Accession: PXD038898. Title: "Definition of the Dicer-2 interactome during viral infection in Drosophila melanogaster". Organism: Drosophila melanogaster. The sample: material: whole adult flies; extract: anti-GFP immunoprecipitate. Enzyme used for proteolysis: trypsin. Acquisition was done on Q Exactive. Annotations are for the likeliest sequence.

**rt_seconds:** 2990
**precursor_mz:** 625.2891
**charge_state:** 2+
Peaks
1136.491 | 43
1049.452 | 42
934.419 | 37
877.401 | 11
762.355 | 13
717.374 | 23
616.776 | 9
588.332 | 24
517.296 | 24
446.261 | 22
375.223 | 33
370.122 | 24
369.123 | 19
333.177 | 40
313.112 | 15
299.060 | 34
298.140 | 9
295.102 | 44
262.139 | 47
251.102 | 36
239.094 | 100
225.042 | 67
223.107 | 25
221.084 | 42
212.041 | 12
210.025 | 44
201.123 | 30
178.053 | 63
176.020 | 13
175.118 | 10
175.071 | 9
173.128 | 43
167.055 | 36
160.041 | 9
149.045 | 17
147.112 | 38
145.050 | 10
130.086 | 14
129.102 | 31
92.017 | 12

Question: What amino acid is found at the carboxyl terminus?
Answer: K, lysine.

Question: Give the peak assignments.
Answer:
147.112 y1 +K
333.177 y3 +GE
446.261 y4 +I
517.296 y5 +A
588.332 y6 +A
717.374 y7 +E
877.401 y8 +C[Carbamidomethyl]
934.419 y9 +G
1049.452 y10 +D
1136.491 y11 +S
201.123 b2 +LS
129.102 y1-H2O
130.086 y1-NH3
298.140 b3-H2O
173.128 a2
616.776 precursor-NH3++

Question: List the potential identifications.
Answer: LSDGC[Carbamidomethyl]EAAIGEK (0.99)

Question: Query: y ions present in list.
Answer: y1, y3, y4, y5, y6, y7, y8, y9, y10 and y11.

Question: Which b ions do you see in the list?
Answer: b2.

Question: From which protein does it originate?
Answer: FACT complex subunit spt16 (dre4, Q8IRG6), residues 218 to 229.

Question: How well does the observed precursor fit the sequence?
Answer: With a calculated m/z of 625.2901, the error comes to -1.6 ppm.